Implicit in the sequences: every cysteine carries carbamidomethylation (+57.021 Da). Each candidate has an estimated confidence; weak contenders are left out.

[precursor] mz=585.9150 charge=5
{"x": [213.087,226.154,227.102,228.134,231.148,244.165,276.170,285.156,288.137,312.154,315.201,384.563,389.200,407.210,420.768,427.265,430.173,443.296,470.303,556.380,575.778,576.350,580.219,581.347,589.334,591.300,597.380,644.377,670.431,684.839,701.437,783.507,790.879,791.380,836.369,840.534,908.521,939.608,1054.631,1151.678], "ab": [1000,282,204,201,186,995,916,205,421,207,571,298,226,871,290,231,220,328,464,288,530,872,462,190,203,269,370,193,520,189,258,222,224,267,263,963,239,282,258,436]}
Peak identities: {"PD internal": 213.087, "y_2-H2O": 226.154, "NI internal": 228.134, "y_2": 244.165, "b_2": 276.170, "GLN internal": 285.156, "PDV internal": 312.154, "y_3": 315.201, "y_11^3": 384.563, "b_3-H2O": 389.200, "b_3": 407.210, "y_8^2": 420.768, "NLKA internal": 427.265, "PSMN internal": 430.173, "y_4": 443.296, "y_9^2": 470.303, "y_5": 556.380, "y_11^2": 576.350, "b_5": 591.300, "y_6": 670.431, "y_7": 783.507, "b_7": 836.369, "y_8": 840.534, "y_9": 939.608, "y_10": 1054.631, "y_11": 1151.678}
Rank 1: FKMPSMNIQTHKISMPDVGLNLKAPK, firm
Matched intensity: 75% | Protein's organism: Homo sapiens | Stretches of unproven order: F1-K2, P4-S5, M6-N7, I8-M15, P25-K26

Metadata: Source organism: Homo sapiens. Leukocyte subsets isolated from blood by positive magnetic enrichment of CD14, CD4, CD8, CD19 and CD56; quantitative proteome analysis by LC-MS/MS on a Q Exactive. Conditions of this sample: clinical group: rheumatoid arthritis; material: CD14+ monocytes; method: LC-MS/MS Q Exactive. Enzyme: trypsin. Fragmentation was carried out by HCD.